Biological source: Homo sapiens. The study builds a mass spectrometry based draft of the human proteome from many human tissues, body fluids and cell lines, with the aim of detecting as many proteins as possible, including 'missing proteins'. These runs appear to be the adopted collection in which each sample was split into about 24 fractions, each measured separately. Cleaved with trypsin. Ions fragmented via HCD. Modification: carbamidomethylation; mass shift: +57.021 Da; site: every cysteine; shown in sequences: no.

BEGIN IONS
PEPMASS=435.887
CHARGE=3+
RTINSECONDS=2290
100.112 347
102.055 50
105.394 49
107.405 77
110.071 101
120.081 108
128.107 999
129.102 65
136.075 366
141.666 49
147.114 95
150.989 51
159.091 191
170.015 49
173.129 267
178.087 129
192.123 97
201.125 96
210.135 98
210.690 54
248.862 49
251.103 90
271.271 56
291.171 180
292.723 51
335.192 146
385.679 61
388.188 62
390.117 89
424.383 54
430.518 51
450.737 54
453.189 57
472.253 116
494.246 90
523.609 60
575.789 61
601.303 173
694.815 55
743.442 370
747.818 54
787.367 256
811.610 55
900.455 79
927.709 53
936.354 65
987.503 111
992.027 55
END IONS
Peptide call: [Acetyl]-IYSLWEHSTK, 0.99
Modifications: acetylation on the N-terminus | Explained intensity: 63% | Backbone bonds with an ion: 8 of 9 | Neutral mass: 1304.639 Da | Order not fixed by the main ion series: S8-T9
Labelled peaks: {"y1+": 147.114, "y3+": 335.192, "y4+": 472.253, "y5+": 601.303, "y6+": 787.367, "y7+": 900.455, "y7++": 450.737, "y8+": 987.503, "y8++": 494.246, "y9++": 575.789, "y1-H2O+": 129.102, "y3-H2O++": 159.091, "y6-NH3++": 385.679, "b3-H2O+": 388.188, "a1+": 128.107, "a2+": 291.171, "int SL-CO": 173.129, "int SL": 201.125, "int YS": 251.103, "int WEH": 453.189, "immonium E": 102.055, "immonium H": 110.071, "immonium Y": 136.075}